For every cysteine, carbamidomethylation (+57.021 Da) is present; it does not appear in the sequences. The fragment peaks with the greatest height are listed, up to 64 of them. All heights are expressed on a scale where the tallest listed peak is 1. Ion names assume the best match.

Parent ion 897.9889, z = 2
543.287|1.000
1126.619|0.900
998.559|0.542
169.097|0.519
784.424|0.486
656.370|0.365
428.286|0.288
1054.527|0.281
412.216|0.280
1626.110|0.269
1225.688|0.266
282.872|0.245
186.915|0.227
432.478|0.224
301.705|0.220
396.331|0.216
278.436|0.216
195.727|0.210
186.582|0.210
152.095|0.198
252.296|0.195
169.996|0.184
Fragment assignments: 543.287 y5 | 1126.619 y10 | 998.559 y9 | 169.097 b2 | 784.424 y7 | 656.370 y6 | 412.216 PISN internal | 1225.688 y11
Best candidate: APISNSVQTIQLPSSPR (fairly high)
Modifications: none; Molecular formula: C77H131N23O26; Calculated monoisotopic mass: 1793.9636 Da; Mass error: -0.2 ppm; Matched intensity: 58%; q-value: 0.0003; Order not shown by the fragments: A1-P2, I3-S6, T9-I10, P13-R17

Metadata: The sample material stems from Sparus aurata. Recorded for this sample: material: skin mucus; treatment: hypoxia. Peptides were produced with trypsin as the protease. The mass spectrometer used for acquisition was Q Exactive.